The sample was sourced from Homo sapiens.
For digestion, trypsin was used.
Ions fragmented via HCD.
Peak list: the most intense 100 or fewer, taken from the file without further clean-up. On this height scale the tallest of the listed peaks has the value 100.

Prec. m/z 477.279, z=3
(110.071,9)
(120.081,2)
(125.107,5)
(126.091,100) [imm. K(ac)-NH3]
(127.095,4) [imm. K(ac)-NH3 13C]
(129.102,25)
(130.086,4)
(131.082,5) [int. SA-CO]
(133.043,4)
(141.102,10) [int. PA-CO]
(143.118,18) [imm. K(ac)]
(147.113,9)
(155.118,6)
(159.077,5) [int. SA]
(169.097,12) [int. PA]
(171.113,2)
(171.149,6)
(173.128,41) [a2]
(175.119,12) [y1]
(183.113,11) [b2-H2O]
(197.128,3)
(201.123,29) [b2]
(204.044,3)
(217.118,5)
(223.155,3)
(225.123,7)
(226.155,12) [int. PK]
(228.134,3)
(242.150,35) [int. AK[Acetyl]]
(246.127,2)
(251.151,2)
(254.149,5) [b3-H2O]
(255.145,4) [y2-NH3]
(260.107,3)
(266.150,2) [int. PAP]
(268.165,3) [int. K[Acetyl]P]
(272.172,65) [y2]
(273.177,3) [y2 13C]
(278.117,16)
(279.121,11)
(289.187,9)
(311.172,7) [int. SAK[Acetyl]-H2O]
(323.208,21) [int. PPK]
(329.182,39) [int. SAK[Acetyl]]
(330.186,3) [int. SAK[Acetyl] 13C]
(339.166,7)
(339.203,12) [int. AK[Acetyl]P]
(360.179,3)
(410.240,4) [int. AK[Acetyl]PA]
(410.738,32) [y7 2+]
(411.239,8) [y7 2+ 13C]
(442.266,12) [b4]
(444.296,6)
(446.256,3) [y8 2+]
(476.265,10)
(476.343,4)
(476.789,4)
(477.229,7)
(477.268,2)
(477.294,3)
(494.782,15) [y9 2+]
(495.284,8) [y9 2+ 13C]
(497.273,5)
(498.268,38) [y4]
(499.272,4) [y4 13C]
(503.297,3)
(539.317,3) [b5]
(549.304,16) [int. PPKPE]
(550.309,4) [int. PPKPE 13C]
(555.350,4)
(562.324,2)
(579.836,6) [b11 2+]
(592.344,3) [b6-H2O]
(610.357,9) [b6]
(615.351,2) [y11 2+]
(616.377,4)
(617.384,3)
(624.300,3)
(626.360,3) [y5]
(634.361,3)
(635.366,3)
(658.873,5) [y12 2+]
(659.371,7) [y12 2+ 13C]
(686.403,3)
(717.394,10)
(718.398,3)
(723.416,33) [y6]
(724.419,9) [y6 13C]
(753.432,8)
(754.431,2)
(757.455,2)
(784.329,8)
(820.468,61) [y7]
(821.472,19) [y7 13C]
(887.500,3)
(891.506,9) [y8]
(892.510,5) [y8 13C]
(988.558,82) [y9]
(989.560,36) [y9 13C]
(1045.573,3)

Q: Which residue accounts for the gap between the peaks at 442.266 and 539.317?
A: The observed gap, 97.051, agrees with the residue mass of proline (P), 97.053.

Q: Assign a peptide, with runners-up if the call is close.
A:
* LSAK[Acetyl]PAPPKPEPR - 0.95

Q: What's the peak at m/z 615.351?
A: Ion: y11 2+. m/z: 615.351. Corresponds to the last 11 residues (AKPAPPKPEPR), charge 2+.